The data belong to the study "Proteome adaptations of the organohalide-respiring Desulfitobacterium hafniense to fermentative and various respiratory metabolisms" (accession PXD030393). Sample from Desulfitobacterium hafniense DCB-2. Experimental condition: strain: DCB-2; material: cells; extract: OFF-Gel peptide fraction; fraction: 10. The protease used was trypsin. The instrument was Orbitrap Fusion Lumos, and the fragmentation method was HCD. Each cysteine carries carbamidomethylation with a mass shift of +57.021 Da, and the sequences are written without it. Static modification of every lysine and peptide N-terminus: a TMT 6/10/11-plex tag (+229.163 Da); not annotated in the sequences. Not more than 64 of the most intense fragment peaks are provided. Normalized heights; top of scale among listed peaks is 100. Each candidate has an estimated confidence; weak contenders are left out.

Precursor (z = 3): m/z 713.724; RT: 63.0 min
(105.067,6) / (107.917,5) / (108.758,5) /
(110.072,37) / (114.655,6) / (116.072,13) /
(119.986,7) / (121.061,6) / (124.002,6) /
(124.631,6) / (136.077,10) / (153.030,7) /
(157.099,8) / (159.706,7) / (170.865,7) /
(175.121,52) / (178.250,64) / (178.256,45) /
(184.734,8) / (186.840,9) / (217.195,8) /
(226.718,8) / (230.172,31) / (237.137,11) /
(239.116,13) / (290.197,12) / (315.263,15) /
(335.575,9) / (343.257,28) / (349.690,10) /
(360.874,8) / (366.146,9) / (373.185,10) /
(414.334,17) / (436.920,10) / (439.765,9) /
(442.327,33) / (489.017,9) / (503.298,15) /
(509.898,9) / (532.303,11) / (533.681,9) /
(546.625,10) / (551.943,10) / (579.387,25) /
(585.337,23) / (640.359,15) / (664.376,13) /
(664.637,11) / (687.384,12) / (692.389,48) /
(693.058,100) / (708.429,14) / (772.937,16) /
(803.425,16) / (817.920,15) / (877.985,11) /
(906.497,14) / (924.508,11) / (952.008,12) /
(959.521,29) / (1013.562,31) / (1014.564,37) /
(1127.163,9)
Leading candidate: LVHEM[Oxidation]DRPLYHLSQR, probability 99%
Molecular formula: C91[13C]4H152N27[15N]O26S; Theoretical neutral mass: 2138.1258 Da; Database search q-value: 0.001; Source protein: UPF0182 protein DSY1630 (DSY1630, Q24X23); Residues: 88-102; Precursor neutral mass: 2138.150 Da; Order not fixed by the main ion series: M5-D6, P8-L9, L12-Q14
Assigned peaks: 110.072 immonium H | 136.077 immonium Y | 175.121 y1 | 230.172 whole tag | 290.197 b3 2+ | 315.263 a1 | 343.257 b1 | 373.185 y3-NH3 | 414.334 a2 | 442.327 b2 | 503.298 y4 | 579.387 b3 | 585.337 y9 2+ | 640.359 y5 | 692.389 p-CH4SO 3+ | 708.429 b4 | 803.425 y6 | 906.497 b6-CH4SO | 1013.562 y8 | 1014.564 y8 isotope